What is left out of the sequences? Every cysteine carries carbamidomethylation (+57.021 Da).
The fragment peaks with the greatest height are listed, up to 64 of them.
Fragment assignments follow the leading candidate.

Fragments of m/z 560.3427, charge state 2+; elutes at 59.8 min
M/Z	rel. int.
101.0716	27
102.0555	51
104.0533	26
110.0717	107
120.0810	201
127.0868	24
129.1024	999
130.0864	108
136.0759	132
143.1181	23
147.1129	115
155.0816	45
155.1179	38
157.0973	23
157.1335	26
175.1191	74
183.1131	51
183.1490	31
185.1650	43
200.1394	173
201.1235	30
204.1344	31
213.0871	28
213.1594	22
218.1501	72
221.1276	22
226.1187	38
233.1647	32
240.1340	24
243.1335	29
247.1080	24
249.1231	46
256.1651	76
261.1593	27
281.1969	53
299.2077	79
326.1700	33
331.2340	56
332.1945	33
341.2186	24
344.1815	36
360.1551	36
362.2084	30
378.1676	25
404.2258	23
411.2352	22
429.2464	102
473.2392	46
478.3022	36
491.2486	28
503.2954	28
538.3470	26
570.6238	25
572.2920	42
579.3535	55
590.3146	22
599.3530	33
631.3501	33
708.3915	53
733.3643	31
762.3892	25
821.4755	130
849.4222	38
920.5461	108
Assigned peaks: 147.1129: y1; 218.1501: y2; 331.2340: y3; 478.3022: y4; 579.3535: y5; 708.3915: y6; 821.4755: y7; 920.5461: y8; 200.1394: b2; 299.2077: b3; 129.1024: y1-H2O; 130.0864: y1-NH3; 201.1235: y2-NH3; 183.1131: b2-NH3; 281.1969: b3-H2O; 326.1700: internal LET-H2O; 332.1945: internal FLA; 344.1815: internal LET; 360.1551: internal ETF-H2O; 362.2084: internal TFL; 378.1676: internal ETF; 491.2486: internal LETF; 102.0555: imm. E; 120.0810: imm. F
Match: AKVLETFLAK
How sure: confident, 99%
Other candidates: none in contention
PTMs: none; Molecular formula: C53H90N12O14; Calculated mass: 1118.6699 Da; Error: +0.8 ppm; Observed mass: 1118.671 Da; Order taken from the database: A1-K2

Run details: Sample from Homo sapiens. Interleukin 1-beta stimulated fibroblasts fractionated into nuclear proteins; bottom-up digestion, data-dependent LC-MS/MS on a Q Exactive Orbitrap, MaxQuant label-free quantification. Conditions of this sample: material: fibroblast cells; treatment: interleukin 1-beta; extract: nuclear protein fraction; method: data-dependent LC-MS/MS, Q Exactive, label-free. Protein digestion was performed with trypsin. Ions fragmented via HCD.